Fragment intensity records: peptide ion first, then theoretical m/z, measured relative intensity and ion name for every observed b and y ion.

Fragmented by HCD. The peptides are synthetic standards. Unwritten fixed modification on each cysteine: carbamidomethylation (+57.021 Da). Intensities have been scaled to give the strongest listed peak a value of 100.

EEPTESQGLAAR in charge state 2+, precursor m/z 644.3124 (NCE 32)
175.1190	5	y1
246.1561	5	y2
259.0925	8	b2
317.1932	11	y3
430.2773	2	y4
487.2987	21	y5
515.2698	100	y10²⁺
615.3573	14	y6
702.3893	33	y7
831.4319	28	y8
932.4796	24	y9
1029.5323	35	y10

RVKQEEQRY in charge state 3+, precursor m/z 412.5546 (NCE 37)
182.0812	63	y1
256.1768	100	b2
384.2718	48	b3
466.2408	95	y3
595.2834	80	y4
724.3260	54	y5

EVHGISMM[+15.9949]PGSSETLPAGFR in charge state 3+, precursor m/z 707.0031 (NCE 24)
175.1190	10	y1
274.1530	18	y5²⁺
451.1989	17	b8²⁺
528.2361	16	b10²⁺
547.2987	100	y5
571.7521	14	b11²⁺
609.8093	62	y12²⁺
615.2681	7	b12²⁺
660.3828	26	y6
730.3132	18	b14²⁺
754.3552	16	b7
761.4304	56	y7
786.8553	16	b15²⁺
890.4730	14	y8
901.3906	76	b8
977.5051	30	y9
1055.4648	10	b10
1064.5371	18	y10
1142.4969	8	b11
1218.6113	27	y12